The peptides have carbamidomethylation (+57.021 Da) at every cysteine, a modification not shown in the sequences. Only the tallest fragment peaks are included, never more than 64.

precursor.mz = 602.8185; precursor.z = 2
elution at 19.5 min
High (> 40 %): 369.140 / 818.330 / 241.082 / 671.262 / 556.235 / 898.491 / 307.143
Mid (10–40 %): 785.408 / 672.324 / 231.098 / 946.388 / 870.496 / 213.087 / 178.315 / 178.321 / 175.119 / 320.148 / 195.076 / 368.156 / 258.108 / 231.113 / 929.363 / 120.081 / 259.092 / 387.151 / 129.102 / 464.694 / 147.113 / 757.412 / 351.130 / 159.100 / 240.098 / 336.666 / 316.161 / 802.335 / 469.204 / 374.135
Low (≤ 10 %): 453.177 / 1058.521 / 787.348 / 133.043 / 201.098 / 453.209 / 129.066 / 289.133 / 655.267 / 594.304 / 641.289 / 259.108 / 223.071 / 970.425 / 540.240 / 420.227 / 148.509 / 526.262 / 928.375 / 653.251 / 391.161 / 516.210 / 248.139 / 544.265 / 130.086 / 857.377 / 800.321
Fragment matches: 147.113: y1; 307.143: y2; 420.227: y3; 544.265: b4; 672.324: b5; 336.666: b5 2+; 785.408: b6; 898.491: b7; 1058.521: b8; 129.102: y1-H2O; 130.086: y1-NH3; 289.133: y2-H2O; 757.412: a6; 870.496: a7; 594.304: precursor-NH3 2+; 133.043: imm C(cam)
Assignment: RCINQLLCK, 99%
Formula: C49H89N17O14S2
Measured neutral mass: 1203.622 Da

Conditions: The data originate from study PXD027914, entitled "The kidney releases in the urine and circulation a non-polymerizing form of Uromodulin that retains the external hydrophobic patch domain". organism=Homo sapiens. Recorded for this sample: method: Orbitrap Fusion Lumos, trypsin digest, EThcD. Protein cleavage by trypsin. Fragment ions were generated by HCD.